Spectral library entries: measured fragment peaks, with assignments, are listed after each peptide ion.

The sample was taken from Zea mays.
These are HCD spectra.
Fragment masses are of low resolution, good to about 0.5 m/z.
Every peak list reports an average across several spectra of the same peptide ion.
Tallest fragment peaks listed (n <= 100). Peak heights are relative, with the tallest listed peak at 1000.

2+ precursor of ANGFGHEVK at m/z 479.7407
110.25:135
120.15:194 immonium F
129.04:1000 y1-H2O
130.13:480
136.11:315
141.11:313
147.10:635 y1
154.99:155
157.11:153
159.10:365
167.03:143
169.01:389 b2-NH3
171.07:139
173.12:532
174.11:178
175.03:274
182.03:137
185.13:148
186.06:320 b2
195.08:191
225.11:169 b3-H2O
226.04:184 b3-NH3
227.12:132
243.02:186 b3
246.12:263 y2
259.21:138
266.97:207
273.99:162
278.00:153
293.89:151
302.20:142
315.06:170
324.02:451
325.08:237
331.26:183
334.96:162
339.17:145
342.09:194
343.22:188
344.09:164
345.01:478
347.79:255
351.47:141
357.14:256
358.20:133
360.14:134
363.69:203
364.63:144
366.09:132
371.14:135
372.21:188
373.05:139
375.21:278 y3
376.31:147
378.18:133
380.08:198
383.98:208
387.11:260
389.10:278
394.01:135
395.09:151
398.13:153
399.11:187
401.65:196
404.81:139
409.43:142
415.06:172
423.09:330
426.90:174
434.23:149
435.55:176
439.26:137
444.34:314 y8 2+
448.08:201
449.23:315
458.15:196
460.95:175
462.04:227
467.97:145
470.88:661 p-H2O 2+
471.94:143
487.00:143
512.18:198 y4
528.12:260
531.25:154
569.23:612 y5
570.23:195 y5 M+1
586.33:155
599.33:134
625.26:141
627.19:190
671.20:131
687.16:164
696.27:259 b7-NH3
699.40:170
716.36:175 y6
744.35:230
757.17:340
773.37:458 y7
774.29:169 y7 M+1
P(correct): 99%

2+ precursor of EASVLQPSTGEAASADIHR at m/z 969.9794
129.20:50
136.03:36
141.22:22
159.15:31
171.23:29
175.02:64
183.10:32 b2-H2O
187.16:23
199.19:28
201.13:43 b2
213.31:26
242.19:40
243.16:25
252.23:39
258.11:49
270.11:97 b3-H2O
276.26:26
288.13:43 b3
300.26:27
312.20:44 y2
314.19:26
323.21:37
324.10:24
328.27:28
329.19:22
341.29:81
351.25:48
369.17:169 b4-H2O
370.12:34 b4-H2O M+1
371.30:44
383.35:40
387.23:33 b4
411.21:29
423.34:24
425.33:140 y3
454.30:26
455.39:26
466.33:21
470.25:25
472.35:43 a5
480.24:21
482.26:51 b5-H2O
499.31:22
500.33:42 b5
501.18:34
523.31:22 y4-NH3
526.36:26
539.36:39
540.40:43 y4
564.57:23
565.46:22
569.47:79
570.52:31
571.46:21
593.46:23 y5-H2O
609.47:38
611.36:33
628.48:36 b6
639.40:24
654.28:22
656.55:113 y13 2+
657.59:28
698.44:45 y6
711.63:75
712.38:36
717.47:24
759.98:22
762.78:34
769.56:45 y7
840.65:102 y8
857.44:29
861.54:31
949.46:32
983.61:30
1019.63:23
1020.64:22
1026.54:90 y10
1027.65:22 y10 M+1
1091.67:28
1127.62:33 y11
1137.43:33
1214.72:48 y12
1243.61:21
1244.83:25
1245.91:28
1248.62:27
1293.74:43 y13-H2O
1294.74:37
1296.03:23
1311.73:1000 y13
1312.72:373 y13 M+1
1417.83:43
1418.87:38
1421.80:30 y14-H2O
1422.75:64 y14-NH3
1423.82:26 y14-NH3 M+1
1439.88:82 y14
1440.85:39 y14 M+1
1552.95:59 y15
1553.93:32 y15 M+1
P(correct): 99%